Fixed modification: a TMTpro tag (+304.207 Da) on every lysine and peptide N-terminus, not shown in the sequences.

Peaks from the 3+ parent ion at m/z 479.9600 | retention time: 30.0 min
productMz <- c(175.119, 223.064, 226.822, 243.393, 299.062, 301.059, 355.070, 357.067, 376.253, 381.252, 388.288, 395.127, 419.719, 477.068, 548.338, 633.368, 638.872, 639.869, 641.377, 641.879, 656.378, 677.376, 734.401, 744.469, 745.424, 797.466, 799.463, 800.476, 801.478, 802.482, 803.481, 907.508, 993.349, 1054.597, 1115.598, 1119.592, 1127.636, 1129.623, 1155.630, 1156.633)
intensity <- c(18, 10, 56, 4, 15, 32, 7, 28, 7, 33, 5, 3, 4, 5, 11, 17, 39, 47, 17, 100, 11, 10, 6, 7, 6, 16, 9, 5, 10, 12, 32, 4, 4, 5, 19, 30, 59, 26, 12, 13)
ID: ATAEGPKR (prob. 0.90)
PTMs: only the fixed ones
Chemical formula: C50[13C]14H110N14[15N]4O18
Calculated monoisotopic mass: 1436.8597 Da
Matched intensity: 12%
Backbone bonds with an ion: 5 of 7
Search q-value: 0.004
Neutral mass: 1436.858 Da
Fragment ions: y1 at 175.119 | b1 at 376.253 | y4++ at 381.252 | b3 at 548.338 | b4 at 677.376 | b5 at 734.401 | y4-NH3 at 744.469

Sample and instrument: Proteolysis: trypsin. The instrument was Orbitrap Fusion Lumos.